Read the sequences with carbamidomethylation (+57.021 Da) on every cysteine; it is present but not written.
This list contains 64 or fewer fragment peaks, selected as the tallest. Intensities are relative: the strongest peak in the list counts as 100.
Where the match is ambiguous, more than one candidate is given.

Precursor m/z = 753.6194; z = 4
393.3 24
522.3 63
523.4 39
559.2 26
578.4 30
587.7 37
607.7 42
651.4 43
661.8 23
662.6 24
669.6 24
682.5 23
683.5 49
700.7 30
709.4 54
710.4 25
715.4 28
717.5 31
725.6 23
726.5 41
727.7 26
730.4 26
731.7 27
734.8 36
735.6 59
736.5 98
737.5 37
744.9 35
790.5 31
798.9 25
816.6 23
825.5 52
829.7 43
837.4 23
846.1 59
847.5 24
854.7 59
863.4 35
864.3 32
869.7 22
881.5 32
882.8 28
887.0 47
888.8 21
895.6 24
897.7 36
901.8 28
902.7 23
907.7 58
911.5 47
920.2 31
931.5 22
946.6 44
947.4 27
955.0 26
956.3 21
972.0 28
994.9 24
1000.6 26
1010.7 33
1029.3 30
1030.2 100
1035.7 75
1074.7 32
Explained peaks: 393.3 y3, 522.3 y4, 651.4 y5, 730.4 b7-H2O, 734.8 y13²⁺, 798.9 y14²⁺, 846.1 b15²⁺, 847.5 b8, 863.4 y15²⁺, 881.5 y7, 895.6 b16²⁺, 920.2 y16²⁺, 946.6 b9, 947.4 b9 iso1, 1000.6 b19-H2O²⁺, 1074.7 b10
Shortlist:
- SDTDTEVVVQVIEQFVNGGLETEEAFR [0.99]
Theoretical neutral mass: 3010.4407 Da | Precursor error: +2.6 ppm | Share of listed intensity explained: 24% | Backbone bonds with an ion: 13 of 26 | Protein: Glutamine--fructose-6-phosphate aminotransferase [isomerizing] (glmS, P0CI73) | Order taken from the database: S1-V8, N17-L20, E21-T22, A25-R27

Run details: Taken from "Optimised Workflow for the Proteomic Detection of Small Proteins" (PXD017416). The sample comes from Bacillus subtilis subsp. subtilis str. 168. The proteins were cleaved with trypsin. The spectra were recorded with CID fragmentation. The fragment scans are low resolution (about ±0.5 m/z).